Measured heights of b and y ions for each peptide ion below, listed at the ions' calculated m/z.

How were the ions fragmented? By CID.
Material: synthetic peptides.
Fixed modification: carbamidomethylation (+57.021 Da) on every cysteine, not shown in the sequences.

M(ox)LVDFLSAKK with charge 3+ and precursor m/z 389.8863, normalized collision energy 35
147.113	3	y1
173.626	1	y3 2+
217.142	26	y4 2+
261.127	17	b2
273.684	14	y5 2+
275.208	2	y2
346.245	10	y3
360.195	8	b3
404.732	28	y7 2+
433.277	81	y4
454.266	100	y8 2+
475.222	18	b4
510.808	35	y9 2+
511.273	35	b9 2+
546.361	5	y5
622.291	30	b5
693.429	2	y6
735.375	3	b6
808.456	1	y7
822.407	1	b7
893.444	1	b8
907.525	1	y8

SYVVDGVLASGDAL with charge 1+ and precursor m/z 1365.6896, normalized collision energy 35
449.239	1	b4
462.219	1	y5
533.257	2	y6
564.266	2	b5
621.288	3	b6
646.341	15	y7
720.356	11	b7
745.409	2	y8
802.430	13	y9
833.440	27	b8
904.477	43	b9
917.457	8	y10
991.509	26	b10
1016.526	10	y11
1048.531	6	b11
1115.594	6	y12
1163.558	45	b12
1234.595	100	b13
1278.658	1	y13

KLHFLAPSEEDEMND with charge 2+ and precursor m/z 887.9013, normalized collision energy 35
248.088	1	y2
379.128	9	y3
379.245	9	b3
508.171	4	y4
512.285	1	b9 2+
526.314	7	b4
623.198	3	y5
634.320	5	b11 2+
639.398	38	b5
698.841	12	b12 2+
710.435	99	b6
752.240	3	y6
764.361	55	b13 2+
767.312	1	y13 2+
807.488	6	b7
821.383	78	b14 2+
823.854	5	y14 2+
881.283	1	y7
894.520	2	b8
968.315	2	y8
1023.562	12	b9
1065.368	100	y9
1136.405	44	y10
1152.605	12	b10
1249.489	6	y11
1267.632	19	b11
1396.557	24	y12
1396.674	24	b12
1527.715	11	b13
1533.616	7	y13
1646.700	1	y14

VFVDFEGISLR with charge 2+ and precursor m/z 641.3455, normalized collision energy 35
247.144	40	b2
273.174	1	y5 2+
288.203	8	y2
346.213	12	b3
375.235	68	y3
411.229	1	y7 2+
461.239	13	b4
468.743	1	y8 2+
488.319	10	y4
518.277	16	y9 2+
545.341	51	y5
591.811	8	y10 2+
608.308	15	b5
674.383	37	y6
737.350	24	b6
794.372	7	b7
821.452	30	y7
907.456	39	b8
936.479	72	y8
994.488	4	b9
1035.547	100	y9
1107.572	2	b10
1182.615	2	y10

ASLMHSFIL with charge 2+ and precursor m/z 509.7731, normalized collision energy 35
159.076	1	b2
245.186	28	y2
272.160	1	b3
308.676	1	y5 2+
314.150	1	b6 2+
374.197	2	y6 2+
387.684	11	b7 2+
392.254	2	y3
403.201	2	b4
430.739	79	y7 2+
444.226	100	b8 2+
474.255	3	y8 2+
479.286	4	y4
540.260	5	b5
616.345	4	y5
627.292	2	b6
747.386	6	y6
774.360	55	b7
860.470	7	y7
887.444	86	b8
947.502	1	y8

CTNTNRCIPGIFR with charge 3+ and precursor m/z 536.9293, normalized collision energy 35
161.597	1	y2 2+
175.119	2	y1
218.139	1	y3 2+
262.086	2	b2
295.176	26	y5 2+
322.187	1	y2
351.719	1	y6 2+
374.164	3	b6 2+
376.129	2	b3
431.734	3	y7 2+
435.271	2	y3
454.179	20	b7 2+
477.176	2	b4
492.293	7	y4
509.784	8	y8 2+
510.721	48	b8 2+
559.247	2	b9 2+
566.806	3	y9 2+
587.758	2	b10 2+
589.346	100	y5
591.219	3	b5
617.330	12	y10 2+
644.300	2	b11 2+
674.351	26	y11 2+
702.430	3	y6
724.875	3	y12 2+
747.320	2	b6
862.460	1	y7
907.351	4	b7
1020.435	11	b8

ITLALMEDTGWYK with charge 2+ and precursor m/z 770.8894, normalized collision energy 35
310.176	33	y2
328.223	2	b3
385.179	1	y6 2+
399.260	23	b4
449.701	2	y7 2+
496.255	25	y3
512.344	27	b5
515.221	3	y8 2+
553.277	27	y4
571.763	1	y9 2+
643.385	22	b6
654.325	25	y5
663.824	27	y11 2+
887.454	10	b8
898.394	64	y7
988.502	17	b9
1029.435	100	y8
1045.523	12	b10
1142.519	49	y9
1213.556	38	y10
1231.603	28	b11
1326.640	13	y11
1394.666	17	b12
1427.688	3	y12

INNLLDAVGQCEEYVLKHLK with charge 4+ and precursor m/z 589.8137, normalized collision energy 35
199.132	1	y3 2+
213.483	1	y5 3+
228.134	1	b2
260.197	1	y2
263.179	1	y4 2+
342.177	2	b3
343.875	1	y8 3+
369.255	1	y6 2+
397.256	1	y3
440.232	2	y10 3+
450.787	1	y7 2+
455.261	7	b4
482.919	3	y11 3+
515.308	1	y8 2+
525.351	1	y4
534.948	6	y13 3+
558.628	9	y14 3+
568.345	6	b5
579.830	3	y9 2+
634.664	2	y16 3+
638.435	1	y5
659.845	10	y10 2+
672.359	1	y17 3+
683.372	6	b6
699.686	1	b18 3+
710.373	4	y18 3+
723.874	12	y11 2+
737.381	8	b19 3+
737.503	8	y6
748.388	2	y19 3+
752.385	100	y12 2+
754.409	22	b7
801.919	13	y13 2+
837.438	5	y14 2+
853.478	2	b8
894.951	9	y15 2+
900.567	1	y7
910.499	1	b9
951.493	1	y16 2+
980.496	1	b17 2+
1029.609	1	y8
1038.558	1	b10
1065.057	1	y18 2+
1158.652	1	y9

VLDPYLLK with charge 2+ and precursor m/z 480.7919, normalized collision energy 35
147.113	1	y1
213.160	27	b2
260.197	1	y2
317.202	1	y5 2+
328.187	12	b3
373.281	1	y3
374.716	1	y6 2+
425.239	1	b4
431.258	1	y7 2+
536.344	1	y4
588.303	1	b5
633.397	24	y5
701.387	1	b6
748.424	100	y6
814.471	2	b7
861.508	6	y7

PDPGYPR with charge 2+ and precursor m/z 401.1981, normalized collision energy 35
175.119	1	y1
213.087	42	b2
272.172	3	y2
295.158	51	y5 2+
310.140	1	b3
352.672	3	y6 2+
367.161	1	b4
435.235	1	y3
492.257	3	y4
530.225	2	b5
589.309	100	y5
627.277	1	b6
704.336	3	y6

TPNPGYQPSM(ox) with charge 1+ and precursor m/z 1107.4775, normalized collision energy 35
313.151	1	b3
350.138	8	y3
410.203	1	b4
467.225	2	b5
478.197	7	y4
630.288	11	b6
641.260	1	y5
698.281	1	y6
758.347	86	b7
795.334	100	y7
855.400	2	b8
909.377	32	y8
942.432	9	b9
1006.430	3	y9

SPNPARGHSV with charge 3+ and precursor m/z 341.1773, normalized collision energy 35
118.086	1	y1
171.592	1	y3 2+
185.092	9	b2
205.118	4	y2
299.135	1	b3
312.167	100	b6 2+
313.672	1	y6 2+
342.177	1	y3
362.198	23	y7 2+
396.188	1	b4
399.199	1	y4
409.207	8	b8 2+
419.220	59	y8 2+
452.723	9	b9 2+
467.746	26	y9 2+
555.300	1	y5
623.326	1	b6
626.337	1	y6
723.390	1	y7

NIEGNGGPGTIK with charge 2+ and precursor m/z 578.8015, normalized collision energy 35
228.134	27	b2
260.197	6	y2
315.184	1	y7 2+
357.177	17	b3
361.245	3	y3
372.206	1	y8 2+
414.198	3	b4
418.266	1	y4
465.238	8	y10 2+
515.319	11	y5
521.780	8	y11 2+
528.241	5	b5
572.340	5	y6
585.263	1	b6
629.362	16	y7
642.284	2	b7
739.337	1	b8
743.405	9	y8
796.358	1	b9
800.426	44	y9
897.406	4	b10
929.469	100	y10
1010.490	3	b11